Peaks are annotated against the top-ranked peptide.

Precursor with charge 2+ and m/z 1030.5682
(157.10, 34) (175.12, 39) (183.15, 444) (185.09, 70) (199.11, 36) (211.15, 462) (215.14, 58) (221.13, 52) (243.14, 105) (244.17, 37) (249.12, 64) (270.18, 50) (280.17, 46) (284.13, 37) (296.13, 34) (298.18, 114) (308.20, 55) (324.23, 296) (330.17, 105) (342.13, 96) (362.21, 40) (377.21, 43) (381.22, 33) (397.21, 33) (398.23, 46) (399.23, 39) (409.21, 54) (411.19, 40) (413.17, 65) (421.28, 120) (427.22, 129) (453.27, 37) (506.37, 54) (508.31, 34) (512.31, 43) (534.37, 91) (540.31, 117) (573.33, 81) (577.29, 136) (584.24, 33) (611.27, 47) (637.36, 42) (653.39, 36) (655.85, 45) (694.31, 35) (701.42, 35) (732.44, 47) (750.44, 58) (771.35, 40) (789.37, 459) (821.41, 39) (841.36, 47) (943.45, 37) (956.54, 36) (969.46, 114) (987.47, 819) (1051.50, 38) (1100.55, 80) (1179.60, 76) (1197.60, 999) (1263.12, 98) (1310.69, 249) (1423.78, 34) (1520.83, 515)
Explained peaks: 377.21: y3 | 577.29: y5 | 789.37: y7 | 987.47: y9 | 1100.55: y10 | 1197.60: y11 | 1310.69: y12 | 655.85: y12²⁺ | 1423.78: y13 | 1520.83: y14 | 243.14: b2 | 330.17: b3 | 427.22: b4 | 540.31: b5 | 637.36: b6 | 750.44: b7 | 771.35: y7-H2O | 969.46: y9-H2O | 1179.60: y11-H2O | 409.21: b4-H2O | 215.14: a2 | 399.23: a4 | 512.31: a5 | 157.10: int SP-CO | 183.15: int PI-CO | 185.09: int SP | 199.11: int PT | 211.15: int PI | 280.17: int SPI-H2O | 284.13: int PDA | 298.18: int SPI | 308.20: int PIP | 324.23: int IPI | 411.19: int PTPD | 413.17: int PDAE | 421.28: int PIPI | 534.37: int PIPIL | 611.27: int PTPDAE
Candidate: IESPIPILPLPTPDAETEK - confident
Elemental formula: C94H154N20O31
Theoretical neutral mass: 2059.1089 Da
Precursor mass error: +6.3 ppm
Bonds covered: 12 of 18
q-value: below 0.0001
Taxon: Zalophus californianus
Observed mass: 2059.122 Da
Residues the ladder does not order: I1-E2, P11-T12, P13-D14, A15-E16, T17-K19

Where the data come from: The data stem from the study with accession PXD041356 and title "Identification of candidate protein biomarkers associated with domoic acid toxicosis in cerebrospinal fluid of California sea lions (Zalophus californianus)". Organism(s): Zalophus californianus. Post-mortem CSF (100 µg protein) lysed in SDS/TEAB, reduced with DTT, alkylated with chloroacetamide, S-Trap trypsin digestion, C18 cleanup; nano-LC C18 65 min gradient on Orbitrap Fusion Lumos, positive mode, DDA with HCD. Sample conditions: material: cerebrospinal fluid; setting: stranded animals in rehabilitation, collected post-mortem. Enzyme: trypsin. Acquired on Orbitrap Fusion Lumos.